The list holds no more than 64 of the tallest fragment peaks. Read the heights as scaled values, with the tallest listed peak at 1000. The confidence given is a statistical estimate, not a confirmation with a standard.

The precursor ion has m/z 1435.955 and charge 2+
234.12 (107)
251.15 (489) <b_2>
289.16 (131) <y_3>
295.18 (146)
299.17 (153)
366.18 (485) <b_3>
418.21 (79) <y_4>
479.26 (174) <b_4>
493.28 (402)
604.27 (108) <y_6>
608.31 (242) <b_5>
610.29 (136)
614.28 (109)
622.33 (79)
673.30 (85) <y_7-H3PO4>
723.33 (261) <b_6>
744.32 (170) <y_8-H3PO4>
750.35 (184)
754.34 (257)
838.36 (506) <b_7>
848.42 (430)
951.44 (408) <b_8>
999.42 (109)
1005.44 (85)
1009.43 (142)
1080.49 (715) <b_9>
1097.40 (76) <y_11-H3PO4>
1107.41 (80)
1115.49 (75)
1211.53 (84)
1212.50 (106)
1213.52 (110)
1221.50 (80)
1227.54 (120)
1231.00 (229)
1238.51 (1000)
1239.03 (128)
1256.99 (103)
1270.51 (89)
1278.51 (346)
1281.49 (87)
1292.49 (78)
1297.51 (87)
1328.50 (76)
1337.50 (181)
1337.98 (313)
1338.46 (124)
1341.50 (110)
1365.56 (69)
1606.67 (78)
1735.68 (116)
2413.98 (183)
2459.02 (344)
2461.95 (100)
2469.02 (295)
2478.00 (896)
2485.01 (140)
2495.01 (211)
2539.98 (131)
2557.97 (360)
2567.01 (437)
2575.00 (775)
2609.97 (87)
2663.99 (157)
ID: IHDLEDDLEM(+15.99)S(+79.97)S(+79.97)DAS(+79.97)DAS(+79.97)GEEGGR [95%]
Modified residues: oxidation on M10, phosphorylation on S11, phosphorylation on S12, phosphorylation on S15 and phosphorylation on S18
Theoretical neutral mass: 2869.8953 Da
Bond coverage: 11 of 23
From protein: General transcription factor IIF subunit 1 (GTF2F1, P35269)
Location: 207-230
Neutral mass: 2869.895 Da
Order taken from the database: I1-H2, M10-S18, G19-E20, G22-R24

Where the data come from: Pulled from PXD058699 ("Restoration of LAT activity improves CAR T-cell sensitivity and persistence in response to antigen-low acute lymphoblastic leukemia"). The analysed material came from Homo sapiens. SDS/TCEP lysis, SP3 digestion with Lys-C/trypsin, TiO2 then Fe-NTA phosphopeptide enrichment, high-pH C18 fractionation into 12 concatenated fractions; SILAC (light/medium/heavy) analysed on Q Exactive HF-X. Enzyme: trypsin. Acquired on Q Exactive HF-X. Fragments with a clear isotope pattern were recalculated as singly charged ions.